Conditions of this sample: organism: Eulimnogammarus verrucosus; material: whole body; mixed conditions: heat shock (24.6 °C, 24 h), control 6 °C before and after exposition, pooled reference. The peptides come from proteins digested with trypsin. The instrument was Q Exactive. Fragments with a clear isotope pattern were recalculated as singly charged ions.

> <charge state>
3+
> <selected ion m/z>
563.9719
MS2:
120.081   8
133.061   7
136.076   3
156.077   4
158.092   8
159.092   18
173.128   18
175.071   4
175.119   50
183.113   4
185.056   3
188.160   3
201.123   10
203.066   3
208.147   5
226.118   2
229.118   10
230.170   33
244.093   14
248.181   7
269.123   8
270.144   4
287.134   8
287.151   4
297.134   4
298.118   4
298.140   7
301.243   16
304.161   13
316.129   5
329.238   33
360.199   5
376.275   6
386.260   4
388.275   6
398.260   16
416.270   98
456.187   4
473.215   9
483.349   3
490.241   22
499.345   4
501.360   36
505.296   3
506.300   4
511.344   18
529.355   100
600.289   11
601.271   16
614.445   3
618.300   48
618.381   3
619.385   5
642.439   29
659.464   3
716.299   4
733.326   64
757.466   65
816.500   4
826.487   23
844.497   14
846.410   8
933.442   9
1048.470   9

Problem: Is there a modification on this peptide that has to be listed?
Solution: Yes, modified as follows: a TMT 6/10/11-plex tag on the N-terminus.

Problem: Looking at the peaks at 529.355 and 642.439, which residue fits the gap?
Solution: The gap comes to 113.084. The residue that fits is leucine or isoleucine (L/I), residue mass 113.084.

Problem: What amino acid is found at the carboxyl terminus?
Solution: R, arginine.

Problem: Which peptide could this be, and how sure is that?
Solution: (+229.16)-VSILDSLDQWER
Certainty: confident

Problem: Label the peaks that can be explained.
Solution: y1-NH3 at 158.092; immonium W at 159.092; internal SI-CO at 173.128; internal DS-CO at 175.071; y1 at 175.119; internal SI-H2O at 183.113; internal DS-H2O at 185.056; internal SI at 201.123; internal DS at 203.066; internal LD at 229.118; whole tag at 230.170; internal DQ at 244.093; y2-NH3 at 287.134; internal WE-H2O at 298.118; a1 at 301.243; y2 at 304.161; internal WE at 316.129; b1 at 329.238; a2 at 388.275; b2-H2O at 398.260; b2 at 416.270; y3-NH3 at 473.215; y3 at 490.241; a3 at 501.360; b3-H2O at 511.344; b3 at 529.355; y4-H2O at 600.289; y4-NH3 at 601.271; a4 at 614.445; y4 at 618.300; b4 at 642.439; y5-NH3 at 716.299; y5 at 733.326; b5 at 757.466; a6 at 816.500; b6-H2O at 826.487; b6 at 844.497; y6 at 846.410; y7 at 933.442; y8 at 1048.470

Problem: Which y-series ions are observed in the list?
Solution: y1, y2, y3, y4, y5, y6, y7 and y8.

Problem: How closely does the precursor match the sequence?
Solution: The m/z should be 563.9718 in theory, so the error is +0.1 ppm.